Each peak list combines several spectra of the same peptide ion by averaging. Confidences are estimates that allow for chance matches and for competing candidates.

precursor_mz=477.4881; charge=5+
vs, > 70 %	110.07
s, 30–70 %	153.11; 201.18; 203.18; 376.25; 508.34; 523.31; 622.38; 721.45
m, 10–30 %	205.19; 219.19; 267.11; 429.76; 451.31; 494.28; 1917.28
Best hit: [iTRAQ8plex]-AFVVHELK[iTRAQ8plex]DDLGK[iTRAQ8plex] (near certain)
Modifications: an iTRAQ 8-plex tag on the N-terminus, an iTRAQ 8-plex tag on K8 and an iTRAQ 8-plex tag on K13; Elemental formula: C88[13C]21H179N26[15N]3O29; Source protein: Superoxide dismutase [Cu-Zn] 2, chloroplastic (CSD2, O78310); Organism: Arabidopsis thaliana; Residues whose order the peaks leave open: L7-L11
Peak assignments:
- imm H, 110.07
- int. HE, 267.11
- b1, 376.25
- b5^2+, 429.76
- y1, 451.31
- b6^2+, 494.28
- y2, 508.34
- b2, 523.31
- b3, 622.38
- b4, 721.45

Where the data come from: Sample source (organism): Arabidopsis thaliana. Ions fragmented via HCD.